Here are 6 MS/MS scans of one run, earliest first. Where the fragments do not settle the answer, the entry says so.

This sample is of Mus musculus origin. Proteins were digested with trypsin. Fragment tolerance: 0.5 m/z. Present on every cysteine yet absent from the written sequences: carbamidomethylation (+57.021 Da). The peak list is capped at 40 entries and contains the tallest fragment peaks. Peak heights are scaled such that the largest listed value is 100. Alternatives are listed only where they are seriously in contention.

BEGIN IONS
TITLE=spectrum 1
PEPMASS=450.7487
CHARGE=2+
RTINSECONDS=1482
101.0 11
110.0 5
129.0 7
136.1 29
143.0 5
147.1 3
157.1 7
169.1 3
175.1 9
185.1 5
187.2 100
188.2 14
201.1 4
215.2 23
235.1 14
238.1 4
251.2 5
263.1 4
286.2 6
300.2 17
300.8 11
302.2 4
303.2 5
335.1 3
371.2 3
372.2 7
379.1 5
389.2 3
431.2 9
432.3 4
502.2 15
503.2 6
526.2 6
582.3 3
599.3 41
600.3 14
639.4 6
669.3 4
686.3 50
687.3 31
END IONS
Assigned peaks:
175.1  y1
303.2  y2
431.2  y3
502.2  y4
599.3  y5
300.2  y5++
686.3  y6
215.2  b2
302.2  b3
157.1  y1-H2O
286.2  y2-NH3
582.3  y5-NH3
669.3  y6-NH3
187.2  a2
371.2  a4
503.2  y4 M+1
600.3  y5 M+1
Best candidate: TLSPAQQR
Assignment confidence: high
Could also be: none in contention

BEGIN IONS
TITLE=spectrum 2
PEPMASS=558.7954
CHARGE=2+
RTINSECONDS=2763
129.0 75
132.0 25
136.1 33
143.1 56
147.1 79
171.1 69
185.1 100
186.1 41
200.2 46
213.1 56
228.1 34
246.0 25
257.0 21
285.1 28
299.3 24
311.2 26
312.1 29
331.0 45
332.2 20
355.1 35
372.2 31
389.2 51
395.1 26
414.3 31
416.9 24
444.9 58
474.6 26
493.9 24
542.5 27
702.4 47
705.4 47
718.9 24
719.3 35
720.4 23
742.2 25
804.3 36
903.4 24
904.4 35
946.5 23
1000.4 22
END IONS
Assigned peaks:
147.1  y1
389.2  y3
719.3  y6
416.9  y7++
946.5  y8
171.1  b2
285.1  b3
129.0  y1-H2O
1000.4  y9-NH3
143.1  a2
257.0  a3 or y2-H2O
Best candidate: VANLCGINQK
Assignment confidence: fairly high
Could also be: none in contention

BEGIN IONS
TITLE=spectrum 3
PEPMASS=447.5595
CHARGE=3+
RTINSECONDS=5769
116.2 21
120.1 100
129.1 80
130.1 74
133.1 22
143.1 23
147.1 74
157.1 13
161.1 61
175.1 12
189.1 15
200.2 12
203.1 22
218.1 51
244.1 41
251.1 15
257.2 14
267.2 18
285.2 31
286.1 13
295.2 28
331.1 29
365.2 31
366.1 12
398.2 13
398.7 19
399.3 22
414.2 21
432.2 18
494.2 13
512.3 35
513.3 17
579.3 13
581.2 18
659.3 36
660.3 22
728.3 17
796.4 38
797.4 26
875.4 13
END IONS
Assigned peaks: none
Best candidate: no confident match

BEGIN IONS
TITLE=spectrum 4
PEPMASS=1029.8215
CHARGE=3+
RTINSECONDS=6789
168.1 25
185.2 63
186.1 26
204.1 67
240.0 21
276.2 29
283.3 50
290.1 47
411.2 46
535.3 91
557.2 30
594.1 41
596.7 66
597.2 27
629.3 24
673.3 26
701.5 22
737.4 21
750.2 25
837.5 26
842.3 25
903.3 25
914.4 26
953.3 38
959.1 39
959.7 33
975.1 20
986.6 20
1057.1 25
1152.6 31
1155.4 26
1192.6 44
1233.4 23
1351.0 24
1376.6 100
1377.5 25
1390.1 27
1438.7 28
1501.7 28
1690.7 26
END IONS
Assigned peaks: none
Best candidate: not identified

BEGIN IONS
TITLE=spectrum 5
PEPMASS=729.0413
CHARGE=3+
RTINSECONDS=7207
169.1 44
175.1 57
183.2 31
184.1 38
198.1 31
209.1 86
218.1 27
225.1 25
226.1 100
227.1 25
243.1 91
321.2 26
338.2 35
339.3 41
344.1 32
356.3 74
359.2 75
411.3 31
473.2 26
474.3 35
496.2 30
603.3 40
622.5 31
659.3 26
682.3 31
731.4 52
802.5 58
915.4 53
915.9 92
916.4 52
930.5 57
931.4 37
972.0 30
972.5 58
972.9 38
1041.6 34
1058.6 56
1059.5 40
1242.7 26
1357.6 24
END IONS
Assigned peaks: none
Best candidate: no reliable match

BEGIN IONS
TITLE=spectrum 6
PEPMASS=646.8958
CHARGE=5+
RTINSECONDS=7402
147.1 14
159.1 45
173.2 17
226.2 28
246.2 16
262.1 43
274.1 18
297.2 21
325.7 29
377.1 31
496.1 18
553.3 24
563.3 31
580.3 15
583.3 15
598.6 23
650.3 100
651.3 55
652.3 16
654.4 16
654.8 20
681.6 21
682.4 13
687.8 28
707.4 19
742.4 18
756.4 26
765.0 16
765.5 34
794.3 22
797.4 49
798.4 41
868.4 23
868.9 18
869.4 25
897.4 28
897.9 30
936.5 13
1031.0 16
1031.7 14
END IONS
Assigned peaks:
147.1  y1
262.1  y2
377.1  y3
563.3  y4
650.3  y5
325.7  y5++
797.4  y6
868.4  y7
173.2  b2
496.1  b4
583.3  b5
868.9  b14++
897.4  b15++
598.6  b15+++
765.0  b20+++
936.5  b16-H2O++
1031.0  b18-NH3++ or b18-H2O++
159.1  immonium W
651.3  y5 M+1
Best candidate: DGWHSWPIAHHWPQGPSTVDAAFSWDDK
Assignment confidence: fairly high
Could also be: none in contention